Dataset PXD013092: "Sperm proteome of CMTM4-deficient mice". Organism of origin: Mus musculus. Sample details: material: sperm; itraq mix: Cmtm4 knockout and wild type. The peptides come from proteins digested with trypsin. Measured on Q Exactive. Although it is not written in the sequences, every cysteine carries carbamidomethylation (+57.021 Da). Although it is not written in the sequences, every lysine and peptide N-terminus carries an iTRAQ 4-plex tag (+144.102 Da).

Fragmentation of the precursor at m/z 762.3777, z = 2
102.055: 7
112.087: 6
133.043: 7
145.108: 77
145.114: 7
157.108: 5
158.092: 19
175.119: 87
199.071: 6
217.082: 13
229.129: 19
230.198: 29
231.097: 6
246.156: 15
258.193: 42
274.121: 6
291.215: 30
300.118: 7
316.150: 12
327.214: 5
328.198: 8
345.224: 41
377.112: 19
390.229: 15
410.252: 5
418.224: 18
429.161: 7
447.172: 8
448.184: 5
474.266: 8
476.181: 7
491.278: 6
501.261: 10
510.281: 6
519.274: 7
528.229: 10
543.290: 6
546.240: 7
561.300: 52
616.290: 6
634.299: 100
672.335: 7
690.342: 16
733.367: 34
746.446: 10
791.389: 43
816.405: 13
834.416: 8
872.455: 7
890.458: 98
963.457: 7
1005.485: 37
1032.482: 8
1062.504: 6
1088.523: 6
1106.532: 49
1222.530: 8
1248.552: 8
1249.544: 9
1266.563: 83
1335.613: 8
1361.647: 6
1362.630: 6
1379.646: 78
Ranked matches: {"LCTDVTESEVAR": 0.99}
Modified residues: only the fixed ones
Molecular formula: C59[13C]3H106N17[15N]O24S
Theoretical neutral mass: 1522.7419 Da
Mass error: -0.7 ppm
From protein: Mitochondrial-processing peptidase subunit beta (Pmpcb, Q9CXT8)
Location: 388-399
Protein's organism: Mus musculus
Order taken from the database: none
Peak assignments:
634.299: b_4
890.458: y_8
175.119: y_1
1266.563: y_11
145.108: tag ion
561.300: y_5
1106.532: y_10
791.389: y_7
258.193: b_1
345.224: y_3
1005.485: y_9
733.367: b_5
230.198: a_1
377.112: internal-CTD
158.092: y_1-NH3
229.129: y_2-NH3
418.224: b_2
690.342: y_6
390.229: a_2
246.156: y_2
816.405: b_6-H2O
217.082: internal-TD
316.150: internal-TDV
501.261: b_3-H2O
1249.544: y_11-NH3
474.266: y_4
1032.482: b_8-H2O
328.198: y_3-NH3
447.172: internal-TESE
834.416: b_6
1248.552: y_11-H2O
519.274: b_3
963.457: b_7
102.055: immonium E
476.181: internal-CTDV
133.043: immonium C(cam)
672.335: y_6-H2O
872.455: y_8-H2O
491.278: a_3
231.097: internal-TE
1088.523: y_10-H2O
112.087: immonium R-NH3
543.290: y_5-H2O
199.071: internal-TD-H2O
616.290: b_4-H2O
327.214: y_3-H2O
157.108: y_1-H2O